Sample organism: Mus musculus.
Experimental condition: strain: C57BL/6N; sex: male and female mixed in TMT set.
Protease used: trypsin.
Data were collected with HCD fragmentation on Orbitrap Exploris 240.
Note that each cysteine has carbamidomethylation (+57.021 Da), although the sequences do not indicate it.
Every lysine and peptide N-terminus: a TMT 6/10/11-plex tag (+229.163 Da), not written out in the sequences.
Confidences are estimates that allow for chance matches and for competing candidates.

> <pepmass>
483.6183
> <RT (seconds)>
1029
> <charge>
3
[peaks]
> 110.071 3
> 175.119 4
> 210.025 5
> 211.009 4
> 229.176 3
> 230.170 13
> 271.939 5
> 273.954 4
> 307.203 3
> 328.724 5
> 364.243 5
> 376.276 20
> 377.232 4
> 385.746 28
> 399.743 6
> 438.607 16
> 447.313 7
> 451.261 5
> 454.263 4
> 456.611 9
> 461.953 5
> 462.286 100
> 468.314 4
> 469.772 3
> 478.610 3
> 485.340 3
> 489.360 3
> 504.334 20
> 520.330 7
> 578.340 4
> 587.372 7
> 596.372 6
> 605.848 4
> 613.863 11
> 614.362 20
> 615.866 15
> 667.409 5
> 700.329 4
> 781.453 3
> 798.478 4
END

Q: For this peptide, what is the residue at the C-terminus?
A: Lysine (K)

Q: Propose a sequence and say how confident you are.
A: RVQANM[Oxidation]GAK, probability 99%

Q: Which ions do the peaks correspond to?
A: 462.286 prec-CH4SO+++, 376.276 y1, 504.334 y3, 230.170 cleaved tag, 587.372 y4-CH4SO, 447.313 y2, 596.372 b3-NH3, 399.743 b5++, 667.409 b4-NH3, 468.314 b2-NH3, 798.478 b5, 307.203 b3++, 485.340 b2, 781.453 b5-NH3

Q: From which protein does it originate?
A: Methylmalonate-semialdehyde/malonate-semialdehyde dehydrogenase [acylating], mitochondrial (Aldh6a1, Q9EQ20), residues 279 to 287.